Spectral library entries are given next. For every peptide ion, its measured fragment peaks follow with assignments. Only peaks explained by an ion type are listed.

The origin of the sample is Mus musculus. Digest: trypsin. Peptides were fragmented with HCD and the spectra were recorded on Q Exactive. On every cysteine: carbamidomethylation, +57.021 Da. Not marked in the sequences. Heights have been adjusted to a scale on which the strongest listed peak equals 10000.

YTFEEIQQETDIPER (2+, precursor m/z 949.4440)
136.076 ... 898 = imm(Y), 175.119 ... 1685 = y1, 237.123 ... 994 = a2, 247.108 ... 768 = b2-H2O, 249.123 ... 878 = int(TF)
265.119 ... 1384 = b2, 277.118 ... 1146 = int(FE), 378.167 ... 634 = int(TFE), 384.187 ... 564 = a3, 394.177 ... 1350 = b3-H2O
401.215 ... 10000 = y3, 406.163 ... 1217 = int(FEE), 507.210 ... 546 = int(TFEE), 514.298 ... 2578 = y4, 519.249 ... 614 = int(FEEI)
541.232 ... 912 = b4, 629.320 ... 646 = y5, 670.270 ... 1312 = b5, 730.374 ... 1373 = y6, 859.414 ... 2129 = y7
987.477 ... 2642 = y8, 1115.537 ... 3684 = y9, 1228.621 ... 2313 = y10, 1357.652 ... 1935 = y11, 1486.693 ... 974 = y12
1633.771 ... 902 = y13
Match confidence: 0.99

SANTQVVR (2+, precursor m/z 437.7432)
72.081 ... 1179 = imm(V), 74.061 ... 506 = imm(T), 84.045 ... 1390 = imm(Q-NH3), 87.056 ... 4727 = imm(N), 101.071 ... 2219 = imm(Q)
131.082 ... 10000 = a2, 158.093 ... 642 = y1-NH3, 159.077 ... 5303 = b2, 175.119 ... 3765 = y1, 186.088 ... 475 = int(AN)
188.103 ... 474 = int(NT-CO), 212.104 ... 345 = int(TQ-H2O), 216.098 ... 1044 = int(NT), 230.114 ... 380 = int(TQ), 273.120 ... 381 = b3
274.188 ... 1328 = y2, 349.702 ... 1660 = y6-H2O^2, 350.197 ... 1646 = y6-NH3^2, 373.257 ... 1606 = y3, 385.222 ... 336 = y7-H2O^2
385.715 ... 345 = y7-NH3^2, 484.292 ... 340 = y4-NH3, 501.316 ... 1882 = y4, 602.364 ... 2153 = y5, 698.391 ... 680 = y6-H2O
699.385 ... 1371 = y6-NH3, 716.408 ... 3826 = y6
Match confidence: 0.99

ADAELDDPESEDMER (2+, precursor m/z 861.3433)
175.119 ... 1263 = y1, 187.071 ... 2185 = b2, 201.087 ... 2850 = int(AE), 227.103 ... 1114 = int(PE), 258.108 ... 4729 = b3
316.115 ... 1362 = int(DAE), 359.157 ... 1610 = a4, 387.151 ... 3637 = b4, 429.197 ... 1290 = int(DAEL), 992.398 ... 10000 = y8
1107.420 ... 4128 = y9, 1335.532 ... 2812 = y11
Match confidence: 0.99